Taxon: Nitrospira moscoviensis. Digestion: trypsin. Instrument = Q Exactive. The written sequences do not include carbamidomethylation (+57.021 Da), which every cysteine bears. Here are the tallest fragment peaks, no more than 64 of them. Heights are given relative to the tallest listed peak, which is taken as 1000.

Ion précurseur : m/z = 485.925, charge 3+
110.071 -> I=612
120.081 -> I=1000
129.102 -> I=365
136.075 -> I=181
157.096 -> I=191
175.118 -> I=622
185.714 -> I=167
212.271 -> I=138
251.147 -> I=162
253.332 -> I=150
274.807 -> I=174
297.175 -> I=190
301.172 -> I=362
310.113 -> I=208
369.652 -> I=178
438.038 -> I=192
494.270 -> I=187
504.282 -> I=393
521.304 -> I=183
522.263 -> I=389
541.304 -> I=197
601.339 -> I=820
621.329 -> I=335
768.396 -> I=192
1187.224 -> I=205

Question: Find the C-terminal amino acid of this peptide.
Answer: The residue is arginine (R).

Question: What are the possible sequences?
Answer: VGDHLVFSPSNKR
Match confidence: 0.99

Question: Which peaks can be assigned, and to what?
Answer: imm(F) 120.081, y5+ 601.339, y1+ 175.118, imm(H) 110.071, y4+ 504.282, b5+ 522.263, a2+ 129.102, y5++ 301.172, b6+ 621.329, GDH internal 310.113, b7+ 768.396, b2+ 157.096, a5+ 494.270, HL internal 251.147

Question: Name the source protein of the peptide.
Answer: sulfate adenylyltransferase (cysNC, A0A0K2G723), residues 255 to 267.

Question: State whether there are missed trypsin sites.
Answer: 1 found, after K12.